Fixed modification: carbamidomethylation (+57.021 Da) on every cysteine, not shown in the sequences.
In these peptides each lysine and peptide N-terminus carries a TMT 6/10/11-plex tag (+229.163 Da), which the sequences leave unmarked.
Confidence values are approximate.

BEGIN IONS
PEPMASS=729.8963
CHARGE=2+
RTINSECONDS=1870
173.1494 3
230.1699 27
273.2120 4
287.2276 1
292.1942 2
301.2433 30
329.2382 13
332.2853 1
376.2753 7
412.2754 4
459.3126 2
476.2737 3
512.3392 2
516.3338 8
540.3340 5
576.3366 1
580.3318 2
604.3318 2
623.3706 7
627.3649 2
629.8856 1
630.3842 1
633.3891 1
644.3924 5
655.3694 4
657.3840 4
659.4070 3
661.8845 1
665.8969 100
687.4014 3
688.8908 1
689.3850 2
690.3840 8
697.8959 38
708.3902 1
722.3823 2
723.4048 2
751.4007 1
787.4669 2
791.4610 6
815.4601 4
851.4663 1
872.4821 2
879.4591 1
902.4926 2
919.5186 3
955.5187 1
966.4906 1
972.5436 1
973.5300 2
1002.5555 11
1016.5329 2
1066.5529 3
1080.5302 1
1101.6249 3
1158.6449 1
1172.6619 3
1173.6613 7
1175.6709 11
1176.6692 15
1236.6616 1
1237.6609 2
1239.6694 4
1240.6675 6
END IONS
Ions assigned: 376.2753: y1, 580.3318: y3, 708.3902: y4, 329.2382: b1, 476.2737: b2, 604.3318: b3, 751.4007: b4, 879.4591: b5, 459.3126: y2-CH4SO, 516.3338: y3-CH4SO, 644.3924: y4-CH4SO, 690.3840: y4-H2O, 791.4610: y5-CH4SO, 919.5186: y6-CH4SO, 966.4906: y6-NH3, 1066.5529: y7-CH4SO, 412.2754: b2-CH4SO, 540.3340: b3-CH4SO, 687.4014: b4-CH4SO, 815.4601: b5-CH4SO, 872.4821: b6-CH4SO, 301.2433: a1, 576.3366: a3, 723.4048: a4, 851.4663: a5, 697.8959: prec-CH4SO^2+, 230.1699: tag ion
Peptide: VM[Oxidation]QFQGM[Oxidation]K
Posterior probability: 99%
Molecular formula: C58[13C]8H109N13[15N]2O17S2
Calculated monoisotopic mass: 1457.7776 Da
Explained intensity: 46%
Bond coverage: 6 of 7
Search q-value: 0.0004
Organism: Rattus norvegicus
Measured neutral mass: 1457.778 Da

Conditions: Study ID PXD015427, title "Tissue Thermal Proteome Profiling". Sampled organism(s): Rattus norvegicus. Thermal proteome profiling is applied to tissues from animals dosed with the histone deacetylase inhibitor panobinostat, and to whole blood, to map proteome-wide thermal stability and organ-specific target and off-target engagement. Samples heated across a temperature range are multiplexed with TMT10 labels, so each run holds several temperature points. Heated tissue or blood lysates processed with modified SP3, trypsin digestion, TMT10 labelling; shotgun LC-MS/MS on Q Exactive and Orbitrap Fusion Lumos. Digestion protease: trypsin. Dissociation method: HCD.